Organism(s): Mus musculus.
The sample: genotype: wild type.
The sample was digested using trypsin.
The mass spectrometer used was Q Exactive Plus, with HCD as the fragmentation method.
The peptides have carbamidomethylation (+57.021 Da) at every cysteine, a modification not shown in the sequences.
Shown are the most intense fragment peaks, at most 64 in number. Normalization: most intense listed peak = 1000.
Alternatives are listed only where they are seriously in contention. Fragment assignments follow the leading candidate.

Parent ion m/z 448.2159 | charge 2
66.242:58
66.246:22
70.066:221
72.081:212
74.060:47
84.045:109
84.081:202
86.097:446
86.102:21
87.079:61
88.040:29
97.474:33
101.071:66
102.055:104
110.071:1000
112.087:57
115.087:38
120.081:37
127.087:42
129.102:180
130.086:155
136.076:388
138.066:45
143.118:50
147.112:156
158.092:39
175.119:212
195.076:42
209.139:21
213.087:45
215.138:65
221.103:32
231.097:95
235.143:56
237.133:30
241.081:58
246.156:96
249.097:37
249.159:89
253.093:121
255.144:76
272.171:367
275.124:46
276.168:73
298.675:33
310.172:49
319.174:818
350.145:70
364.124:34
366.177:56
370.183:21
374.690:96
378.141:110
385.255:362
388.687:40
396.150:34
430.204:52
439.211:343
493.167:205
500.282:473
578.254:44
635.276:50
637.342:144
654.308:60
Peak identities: 175.119 -> y1 +R, 272.171 -> y2 +P, 385.255 -> y3 +I, 500.282 -> y4 +D, 637.342 -> y5 +H, 319.174 -> y5 2+, 396.150 -> b3 +EEH, 158.092 -> y1-NH3, 255.144 -> y2-NH3, 310.172 -> y5-H2O 2+, 374.690 -> y6-H2O 2+, 241.081 -> b2-H2O, 378.141 -> b3-H2O, 493.167 -> b4-H2O, 102.055 -> a1, 231.097 -> a2, 439.211 -> precursor-H2O 2+, 253.093 -> int HD, 366.177 -> int HDI, 70.066 -> imm P, 84.045 -> imm E-H2O, 86.097 -> imm L/I, 88.040 -> imm D, 110.071 -> imm H, 112.087 -> imm R-NH3
Proposed sequence: EEHDIPR (confident)
Mods: none
Elemental formula: C37H58N12O14
Calculated mass: 894.4195 Da
Precursor mass error: -2.6 ppm
Matched intensity: 66%
Cleavages seen: 5 of 6
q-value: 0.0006
Source protein: Inorganic pyrophosphatase 2, mitochondrial (Ppa2, Q91VM9)
Location: 69-75